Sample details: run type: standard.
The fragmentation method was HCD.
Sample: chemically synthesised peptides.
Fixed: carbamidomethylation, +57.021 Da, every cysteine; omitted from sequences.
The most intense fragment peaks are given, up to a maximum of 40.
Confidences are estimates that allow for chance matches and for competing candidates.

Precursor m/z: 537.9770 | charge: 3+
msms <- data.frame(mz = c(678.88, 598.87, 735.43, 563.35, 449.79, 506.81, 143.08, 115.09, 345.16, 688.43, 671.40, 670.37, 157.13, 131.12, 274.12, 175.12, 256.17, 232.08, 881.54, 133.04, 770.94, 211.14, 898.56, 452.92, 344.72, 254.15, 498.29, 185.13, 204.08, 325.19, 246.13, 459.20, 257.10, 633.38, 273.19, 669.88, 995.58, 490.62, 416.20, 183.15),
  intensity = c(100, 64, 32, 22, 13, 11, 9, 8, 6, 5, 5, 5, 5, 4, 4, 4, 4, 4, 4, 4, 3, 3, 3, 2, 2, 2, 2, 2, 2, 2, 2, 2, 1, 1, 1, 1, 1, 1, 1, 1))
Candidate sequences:
- AALCALNPLPFLRR (firm)
Precursor mass error: +0.8 ppm
Intensity explained: 96%
Bond coverage: 9 of 13
Neutral mass: 1610.909 Da
Residues whose order the peaks leave open: P8-L9, P10-R13
Fragment annotation:
- 175.12: y1
- 688.43: y5
- 344.72: y5++
- 898.56: y7
- 449.79: y7++
- 506.81: y8++
- 563.35: y9++
- 598.87: y10++
- 678.88: y11++
- 452.92: y11+++
- 735.43: y12++
- 490.62: y12+++
- 770.94: y13++
- 143.08: b2
- 256.17: b3
- 416.20: b4
- 671.40: y5-NH3
- 881.54: y7-NH3
- 995.58: y8-NH3
- 498.29: y8-NH3++
- 670.37: y11-NH3++
- 115.09: a2
- 157.13: int. AL-CO
- 183.15: int. PL-CO
- 185.13: int. AL
- 204.08: int. CA-CO
- 211.14: int. PL
- 232.08: int. CA
- 246.13: int. LC-CO
- 274.12: int. LC
- 325.19: int. LNP
- 345.16: int. ALC
- 133.04: imm C(cam)